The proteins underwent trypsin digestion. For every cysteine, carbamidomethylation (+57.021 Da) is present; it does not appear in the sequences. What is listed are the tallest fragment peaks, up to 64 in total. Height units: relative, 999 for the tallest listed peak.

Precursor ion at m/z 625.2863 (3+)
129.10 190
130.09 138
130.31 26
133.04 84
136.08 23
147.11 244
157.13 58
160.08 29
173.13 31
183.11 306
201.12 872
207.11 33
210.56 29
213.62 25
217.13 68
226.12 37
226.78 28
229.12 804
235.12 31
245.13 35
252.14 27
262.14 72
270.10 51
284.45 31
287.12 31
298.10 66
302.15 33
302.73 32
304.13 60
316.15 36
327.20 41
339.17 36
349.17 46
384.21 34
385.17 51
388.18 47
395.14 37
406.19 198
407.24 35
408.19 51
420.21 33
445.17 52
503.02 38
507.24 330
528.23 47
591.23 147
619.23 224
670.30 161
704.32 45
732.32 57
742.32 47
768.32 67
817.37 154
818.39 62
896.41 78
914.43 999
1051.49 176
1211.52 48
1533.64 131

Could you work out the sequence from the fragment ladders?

With a charge of 3+, the precursor at m/z 625.2863 amounts to 1872.837 Da as a neutral molecule.

For the y series, read from the C-terminus and start from water plus a proton (19.018):
y1 147.11: +128.09 = K
y2 262.14: +115.03 = D
y3 349.17: +87.03 = S
y4 406.19: +57.02 = G
y5 507.24: +101.05 = T
y6 670.30: +163.06 = Y
y7 817.37: +147.07 = F
y8 914.43: +97.06 = P
y9 1051.49: +137.06 = H
y10 1211.52: +160.03 = C(+57.02)
MH+ minus the last y ion: 662.32 = an open gap

Partial sequence: <gap 662.32>CHPFYTGSDK.

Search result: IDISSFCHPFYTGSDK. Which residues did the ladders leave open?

662.32: IDISSF, 662.328 by calculation
Total: 1872.835 Da calculated, 1872.837 Da from the precursor.

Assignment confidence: very strong
Annotated peaks:
- y(1), 147.11
- y(2), 262.14
- y(3), 349.17
- y(4), 406.19
- y(5), 507.24
- y(6), 670.30
- y(7), 817.37
- y(8), 914.43
- y(9), 1051.49
- y(10), 1211.52
- b(2), 229.12
- y(1)-18, 129.10
- y(1)-17, 130.09
- y(4)-18, 388.18
- y(8)-18, 896.41
- a(2), 201.12
- internal-PF-28, 217.13
- internal-HP, 235.12
- internal-PF, 245.13
- internal-CH-28, 270.10
- internal-CH, 298.10
- internal-DIS, 316.15
- internal-SFC, 395.14
- internal-PFY, 408.19
- internal-FCH, 445.17
- immonium C(cam), 133.04
- immonium Y, 136.08